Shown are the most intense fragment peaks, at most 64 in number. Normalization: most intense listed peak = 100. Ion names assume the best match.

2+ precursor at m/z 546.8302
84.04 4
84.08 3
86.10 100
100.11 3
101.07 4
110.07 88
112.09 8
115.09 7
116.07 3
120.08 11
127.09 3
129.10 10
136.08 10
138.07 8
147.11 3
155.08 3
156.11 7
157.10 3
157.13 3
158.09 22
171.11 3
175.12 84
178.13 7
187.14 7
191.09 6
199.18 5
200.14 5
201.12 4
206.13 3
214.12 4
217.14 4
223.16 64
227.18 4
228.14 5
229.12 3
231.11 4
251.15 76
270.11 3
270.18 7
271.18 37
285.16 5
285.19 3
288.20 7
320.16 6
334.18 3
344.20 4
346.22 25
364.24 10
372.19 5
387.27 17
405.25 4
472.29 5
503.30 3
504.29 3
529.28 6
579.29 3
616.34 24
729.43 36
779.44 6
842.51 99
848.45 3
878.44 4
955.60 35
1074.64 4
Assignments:
mz,ion
175.12,y1
288.20,y2
387.27,y3
616.34,y6
729.43,y7
842.51,y8
955.60,y9
251.15,b2
364.24,b3
158.09,y1-NH3
271.18,y2-NH3
346.22,b3-H2O
223.16,a2
171.11,internal-LG
199.18,internal-LL-CO
227.18,internal-LL
228.14,internal-LGG
86.10,imm. L/I
110.07,imm. H
112.09,imm. R-NH3
Proposed peptide: HLLLGGDVLR
Confidence in the match: 0.99
Alternative assignments: none close
Formula: C49H85N15O13; Theoretical neutral mass: 1091.6451 Da; Backbone bonds with an ion: 7 of 9; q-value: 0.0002; From protein: Linear gramicidin synthase subunit B (lgrB1, A0ABY3YSQ8); Organism: Streptomyces rimosus

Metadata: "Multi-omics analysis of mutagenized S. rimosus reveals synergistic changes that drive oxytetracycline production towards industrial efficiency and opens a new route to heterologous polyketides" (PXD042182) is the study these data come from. Organism: Streptomyces rimosus subsp. rimosus. Experimental condition: material: cells. Digestion enzyme: trypsin. The experiment used Q Exactive HF as its mass spectrometer. Fragment m/z values are singly charged equivalents where a charge could be assigned, and as recorded otherwise.